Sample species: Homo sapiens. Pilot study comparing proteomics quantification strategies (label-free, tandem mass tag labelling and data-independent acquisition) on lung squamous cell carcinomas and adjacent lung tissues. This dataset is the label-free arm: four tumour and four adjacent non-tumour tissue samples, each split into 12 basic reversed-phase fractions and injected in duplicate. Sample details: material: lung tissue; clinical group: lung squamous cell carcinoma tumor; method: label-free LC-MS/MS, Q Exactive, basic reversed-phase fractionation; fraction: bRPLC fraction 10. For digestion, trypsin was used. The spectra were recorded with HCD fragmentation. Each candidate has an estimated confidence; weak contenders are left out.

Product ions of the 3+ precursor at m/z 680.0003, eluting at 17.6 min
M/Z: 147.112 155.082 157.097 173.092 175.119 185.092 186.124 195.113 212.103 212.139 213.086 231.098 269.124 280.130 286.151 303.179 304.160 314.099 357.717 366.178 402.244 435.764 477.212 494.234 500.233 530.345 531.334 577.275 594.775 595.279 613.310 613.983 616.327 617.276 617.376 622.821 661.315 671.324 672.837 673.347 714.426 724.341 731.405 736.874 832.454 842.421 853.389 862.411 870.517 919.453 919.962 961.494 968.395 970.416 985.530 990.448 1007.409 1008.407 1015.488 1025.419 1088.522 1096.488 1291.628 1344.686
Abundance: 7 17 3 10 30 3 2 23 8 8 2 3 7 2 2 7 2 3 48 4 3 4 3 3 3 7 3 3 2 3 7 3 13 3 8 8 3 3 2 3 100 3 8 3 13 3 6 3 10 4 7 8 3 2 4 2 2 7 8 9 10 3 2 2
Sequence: EAPGPNGATEEDGVPSKVQR (confident, 99%)
Mods: none; Calculated monoisotopic mass: 2036.9763 Da; Precursor error: +1.4 ppm; Matched intensity: 63%; Cleavages seen: 12 of 19; Precursor neutral mass: 2036.979 Da; Stretches of unproven order: E1-A2, P3-G4, P5-N6, G7-A8, T9-E11, G13-V14
Marked peaks:
- 155.082: int. PG
- 157.097: int. GV
- 173.092: a2
- 175.119: y1
- 185.092: int. PS
- 212.103: int. PN
- 213.086: int. TE-H2O
- 231.098: int. TE
- 269.124: int. GPN
- 280.130: b3-H2O
- 286.151: y2-NH3
- 303.179: y2
- 357.717: y6^2+
- 366.178: int. PGPN
- 402.244: y3
- 435.764: y8^2+
- 494.234: int. PGPNGA
- 530.345: y4
- 613.310: y11-H2O^2+
- 617.376: y5
- 672.837: y12^2+
- 714.426: y6
- 736.874: y14^2+
- 842.421: y16^2+
- 862.411: y17-NH3^2+
- 870.517: y8
- 919.453: y18^2+
- 919.962: y18^2+ M+1
- 985.530: y9
- 1344.686: y12